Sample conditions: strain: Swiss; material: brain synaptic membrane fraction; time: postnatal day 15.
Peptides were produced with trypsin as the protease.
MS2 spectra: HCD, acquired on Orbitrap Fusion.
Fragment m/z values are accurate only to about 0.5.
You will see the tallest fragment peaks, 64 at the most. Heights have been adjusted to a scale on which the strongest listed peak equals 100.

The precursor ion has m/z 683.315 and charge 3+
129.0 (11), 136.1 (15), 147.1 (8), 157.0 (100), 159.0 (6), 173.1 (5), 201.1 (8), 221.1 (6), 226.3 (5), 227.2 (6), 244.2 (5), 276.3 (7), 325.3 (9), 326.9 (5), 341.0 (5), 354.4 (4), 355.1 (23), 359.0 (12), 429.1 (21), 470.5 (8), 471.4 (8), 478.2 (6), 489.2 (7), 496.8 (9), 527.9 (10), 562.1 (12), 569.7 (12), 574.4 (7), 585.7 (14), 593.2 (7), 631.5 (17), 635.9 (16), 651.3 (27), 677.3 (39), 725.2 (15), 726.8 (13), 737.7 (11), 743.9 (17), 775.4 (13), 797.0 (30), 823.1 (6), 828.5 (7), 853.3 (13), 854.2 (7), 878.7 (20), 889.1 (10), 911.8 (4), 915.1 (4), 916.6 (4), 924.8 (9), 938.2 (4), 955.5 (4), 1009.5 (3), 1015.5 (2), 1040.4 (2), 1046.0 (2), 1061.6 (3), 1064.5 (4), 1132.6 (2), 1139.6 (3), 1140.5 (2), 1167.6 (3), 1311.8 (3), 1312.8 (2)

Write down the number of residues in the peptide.
Number of residues: 20.

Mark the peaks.
y2 (276.3); y9 (1064.5); y10 (1167.6); y13²⁺ (725.2); y15²⁺ (797.0); y16²⁺ (853.3); y17²⁺ (889.1); y18²⁺ (924.8); b2 (201.1); y1-H2O (157.0); b4-H2O (325.3); a2 (173.1); a3 (244.2); p-H2O³⁺ (677.3)

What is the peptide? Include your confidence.
#1 EAAALGSHGSCSSEVEKETR: near certain

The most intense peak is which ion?
m/z 157.0 corresponds to y1-H2O, i.e. the last residue (R), charge 1+ after loss of water.

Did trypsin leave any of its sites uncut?
Missed cleavage count: 1; located after K17.